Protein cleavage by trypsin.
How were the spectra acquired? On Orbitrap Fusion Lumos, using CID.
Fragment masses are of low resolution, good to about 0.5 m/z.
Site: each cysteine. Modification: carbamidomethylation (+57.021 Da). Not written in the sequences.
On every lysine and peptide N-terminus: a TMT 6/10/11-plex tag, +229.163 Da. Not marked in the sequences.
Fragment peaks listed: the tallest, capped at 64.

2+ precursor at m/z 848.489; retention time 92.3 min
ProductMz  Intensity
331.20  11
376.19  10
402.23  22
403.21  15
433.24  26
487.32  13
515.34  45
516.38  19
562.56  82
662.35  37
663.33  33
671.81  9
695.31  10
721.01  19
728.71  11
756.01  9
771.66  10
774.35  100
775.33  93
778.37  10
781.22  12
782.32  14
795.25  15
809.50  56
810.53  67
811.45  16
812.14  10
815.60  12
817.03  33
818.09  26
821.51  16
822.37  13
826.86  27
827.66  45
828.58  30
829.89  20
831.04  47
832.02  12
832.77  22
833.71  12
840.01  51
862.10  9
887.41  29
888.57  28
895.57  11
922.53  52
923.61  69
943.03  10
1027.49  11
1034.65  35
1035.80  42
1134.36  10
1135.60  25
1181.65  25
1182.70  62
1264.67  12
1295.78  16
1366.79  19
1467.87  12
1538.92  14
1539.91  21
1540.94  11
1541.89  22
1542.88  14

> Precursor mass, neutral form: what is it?
A neutral mass of 1694.963 Da follows from (m/z − 1.00728) × 2.

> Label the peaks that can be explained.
{"y1+": 376.19, "y2+": 433.24, "y5+": 774.35, "y6+": 887.41, "y7+": 1034.65, "y8+": 1181.65, "b1+": 331.20, "b2+": 402.23, "b3+": 515.34, "b4+": 662.35, "b5+": 809.50, "b6+": 922.53, "a3+": 487.32, "b3+ isotope": 516.38}

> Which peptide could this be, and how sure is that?
TAIFFLPDEGK
Assignment confidence: 99%